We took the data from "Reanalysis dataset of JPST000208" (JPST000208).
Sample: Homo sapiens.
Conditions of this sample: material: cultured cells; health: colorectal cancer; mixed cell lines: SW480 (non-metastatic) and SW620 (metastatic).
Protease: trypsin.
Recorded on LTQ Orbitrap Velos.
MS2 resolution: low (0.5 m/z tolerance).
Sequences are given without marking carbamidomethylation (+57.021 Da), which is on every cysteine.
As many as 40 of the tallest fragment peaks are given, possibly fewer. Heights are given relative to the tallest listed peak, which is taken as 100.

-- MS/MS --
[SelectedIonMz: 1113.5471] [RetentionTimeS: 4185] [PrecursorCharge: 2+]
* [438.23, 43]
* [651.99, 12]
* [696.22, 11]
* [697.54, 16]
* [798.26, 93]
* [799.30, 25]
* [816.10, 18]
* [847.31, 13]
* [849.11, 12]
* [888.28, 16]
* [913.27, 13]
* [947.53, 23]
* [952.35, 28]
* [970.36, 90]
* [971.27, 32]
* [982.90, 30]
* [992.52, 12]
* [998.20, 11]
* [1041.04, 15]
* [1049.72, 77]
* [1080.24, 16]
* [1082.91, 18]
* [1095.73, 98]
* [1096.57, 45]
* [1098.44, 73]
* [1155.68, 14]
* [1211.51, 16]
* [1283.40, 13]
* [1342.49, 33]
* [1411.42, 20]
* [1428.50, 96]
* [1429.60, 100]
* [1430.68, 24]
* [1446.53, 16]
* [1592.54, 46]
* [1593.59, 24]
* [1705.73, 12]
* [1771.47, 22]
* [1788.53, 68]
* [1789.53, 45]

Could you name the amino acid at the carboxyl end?
Lysine (K).

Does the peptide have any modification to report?
None.

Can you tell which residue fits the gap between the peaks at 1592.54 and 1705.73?
The gap is 113.19, which matches leucine or isoleucine (L/I), residue mass 113.08.

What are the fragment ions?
{"438.23": "y3 +YKK", "798.26": "y7", "913.27": "y8 +D", "970.36": "y9 +G", "1098.44": "y10 +K", "1211.51": "y11 +I", "1342.49": "y12 +M", "1429.60": "y13 +S", "1592.54": "y14 +Y", "1705.73": "y15 +L", "947.53": "y17++ +TS", "982.90": "y18++ +A", "1428.50": "b13", "1788.53": "b17", "952.35": "y9-H2O", "998.20": "b9-NH3", "1411.42": "b13-NH3 or y13-H2O", "799.30": "y7 isotope", "971.27": "y9 isotope", "1430.68": "y13 isotope", "1593.59": "y14 isotope", "1789.53": "b17 isotope"}

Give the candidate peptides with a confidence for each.
NFATSLYSMIKGDTSGDYKK
Reliability: very strong

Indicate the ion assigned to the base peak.
The signal at m/z 1429.60 is annotated y13: the last 13 residues (SMIKGDTSGDYKK), charge 1+.

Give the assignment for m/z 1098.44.
Peak m/z 1098.44 -> y10: the last 10 residues (KGDTSGDYKK), charge 1+.